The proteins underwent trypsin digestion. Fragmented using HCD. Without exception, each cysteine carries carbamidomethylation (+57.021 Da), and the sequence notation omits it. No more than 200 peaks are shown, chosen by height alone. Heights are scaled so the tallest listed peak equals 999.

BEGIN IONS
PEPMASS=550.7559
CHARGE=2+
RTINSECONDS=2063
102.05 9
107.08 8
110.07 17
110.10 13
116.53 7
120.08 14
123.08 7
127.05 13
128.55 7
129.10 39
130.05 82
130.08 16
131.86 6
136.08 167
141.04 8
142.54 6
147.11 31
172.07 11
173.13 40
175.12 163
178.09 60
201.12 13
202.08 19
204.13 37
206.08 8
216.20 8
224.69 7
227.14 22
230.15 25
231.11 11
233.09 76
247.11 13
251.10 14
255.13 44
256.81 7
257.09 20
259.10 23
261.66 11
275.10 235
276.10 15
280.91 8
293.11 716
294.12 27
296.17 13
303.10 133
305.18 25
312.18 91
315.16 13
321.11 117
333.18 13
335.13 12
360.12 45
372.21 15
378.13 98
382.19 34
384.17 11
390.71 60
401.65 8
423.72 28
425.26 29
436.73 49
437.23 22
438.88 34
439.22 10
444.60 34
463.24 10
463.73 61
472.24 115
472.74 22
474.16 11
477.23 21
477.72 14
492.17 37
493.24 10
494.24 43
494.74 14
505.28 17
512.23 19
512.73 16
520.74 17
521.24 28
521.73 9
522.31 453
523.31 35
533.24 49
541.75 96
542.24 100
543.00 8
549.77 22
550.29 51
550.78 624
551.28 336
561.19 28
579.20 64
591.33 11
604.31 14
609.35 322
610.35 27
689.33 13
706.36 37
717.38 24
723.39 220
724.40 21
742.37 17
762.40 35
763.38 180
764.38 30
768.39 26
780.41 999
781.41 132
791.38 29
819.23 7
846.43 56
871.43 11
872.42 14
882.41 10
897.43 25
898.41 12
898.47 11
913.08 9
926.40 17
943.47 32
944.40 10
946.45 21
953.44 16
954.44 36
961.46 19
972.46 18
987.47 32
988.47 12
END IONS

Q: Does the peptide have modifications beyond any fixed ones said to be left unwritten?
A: Yes. Reportable: acetylation on the N-terminus.

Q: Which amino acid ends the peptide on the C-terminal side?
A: It is arginine (R).

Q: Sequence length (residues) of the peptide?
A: Residue count: 9.

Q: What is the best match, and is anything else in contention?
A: [Acetyl]-DYGNSPLHR
Probability: 99%

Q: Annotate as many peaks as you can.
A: y1 = 175.12, y2 = 312.18, y3 = 425.26, y4 = 522.31, y4++ = 261.66, y5 = 609.35, y5++ = 305.18, y6 = 723.39, y7 = 780.41, y7++ = 390.71, y8 = 943.47, y8++ = 472.24, b2 = 321.11, b3 = 378.13, b4 = 492.17, b5 = 579.20, b8 = 926.40, y5-H2O++ = 296.17, y6-NH3 = 706.36, y7-H2O = 762.40, y7-NH3 = 763.38, y7-NH3++ = 382.19, y8-H2O++ = 463.24, y8-NH3++ = 463.73, b2-H2O = 303.10, b3-H2O = 360.12, b4-H2O = 474.16, b5-H2O = 561.19, a1 = 130.05, a2 = 293.11, a8 = 898.41, parent-H2O++ = 541.75, parent-NH3++ = 542.24, internal GN = 172.07, internal NS = 202.08, internal GNS = 259.10, internal YGN = 335.13, immonium H = 110.07, immonium Y = 136.08, a2 iso1 = 294.12, y8++ iso1 = 472.74, y4 iso1 = 523.31, y5 iso1 = 610.35, y6 iso1 = 724.40, y7-NH3 iso1 = 764.38, y7 iso1 = 781.41

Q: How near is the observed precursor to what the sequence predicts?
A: The mass error is -6.7 ppm, as the calculated m/z is 550.7596.